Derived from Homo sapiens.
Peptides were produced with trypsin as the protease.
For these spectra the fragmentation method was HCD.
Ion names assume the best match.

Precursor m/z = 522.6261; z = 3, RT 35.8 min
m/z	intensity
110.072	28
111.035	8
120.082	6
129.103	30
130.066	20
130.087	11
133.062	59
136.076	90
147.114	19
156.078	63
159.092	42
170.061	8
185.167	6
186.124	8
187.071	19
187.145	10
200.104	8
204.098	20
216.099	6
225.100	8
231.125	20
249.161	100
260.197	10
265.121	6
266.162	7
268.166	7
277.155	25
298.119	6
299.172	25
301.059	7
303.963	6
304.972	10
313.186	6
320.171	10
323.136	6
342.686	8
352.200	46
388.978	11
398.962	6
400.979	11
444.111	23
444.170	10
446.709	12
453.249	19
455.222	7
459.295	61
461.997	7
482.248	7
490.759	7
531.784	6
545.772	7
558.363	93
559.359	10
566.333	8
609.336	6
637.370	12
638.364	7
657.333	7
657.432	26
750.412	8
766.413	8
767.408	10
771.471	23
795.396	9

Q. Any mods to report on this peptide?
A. Modifications to report: none.

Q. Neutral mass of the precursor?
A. Using (m/z − 1.00728) × 3, the mass is 1564.856 Da.

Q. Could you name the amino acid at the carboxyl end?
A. Lysine (K).

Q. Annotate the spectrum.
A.
  147.114 y(1)+ +K
  260.197 y(2)+ +I
  459.295 y(4)+ +AQ
  558.363 y(5)+ +V
  657.432 y(6)+ +V
  771.471 y(7)+ +N
  266.162 b(2)+ +KH
  795.396 b(6)+
  455.222 b(7)++ +N
  129.103 y(1)-H2O+
  130.087 y(1)-NH3+
  446.709 b(7)-NH3++
  545.772 b(9)-NH3++
  299.172 internal VAQ
  313.186 internal NVV
  110.072 H immonium
  159.092 W immonium

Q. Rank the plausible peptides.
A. KHSQWQNVVAQIK
Match confidence: 0.99

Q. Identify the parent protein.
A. Antizyme inhibitor 1 (AZIN1, O14977), residues 51 to 63.

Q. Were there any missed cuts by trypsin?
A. Missed cleavages: 1; C-terminal to K1.